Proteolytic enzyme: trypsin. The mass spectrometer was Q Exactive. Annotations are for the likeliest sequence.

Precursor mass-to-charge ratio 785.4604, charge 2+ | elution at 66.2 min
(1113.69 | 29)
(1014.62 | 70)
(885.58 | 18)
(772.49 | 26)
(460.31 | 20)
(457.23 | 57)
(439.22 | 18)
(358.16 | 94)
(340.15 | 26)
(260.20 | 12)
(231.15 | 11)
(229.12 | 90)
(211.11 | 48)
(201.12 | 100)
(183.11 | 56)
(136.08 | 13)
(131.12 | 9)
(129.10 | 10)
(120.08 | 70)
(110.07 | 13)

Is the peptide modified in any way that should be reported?
None.

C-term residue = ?
Residue: lysine (K).

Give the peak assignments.
201.12 -> a2, 358.16 -> b3, 229.12 -> b2, 1014.62 -> y9, 457.23 -> b4, 211.11 -> b2-H2O, 1113.69 -> y10, 772.49 -> y7, 340.15 -> b3-H2O, 460.31 -> y4, 439.22 -> b4-H2O, 885.58 -> y8, 260.20 -> y2, 129.10 -> y1-H2O

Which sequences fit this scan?
EVEVVEIIQATVIK
Estimated probability: 0.99

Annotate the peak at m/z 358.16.
The peak at m/z 358.16 belongs to b3, i.e. the first 3 residues (EVE), charge 1+.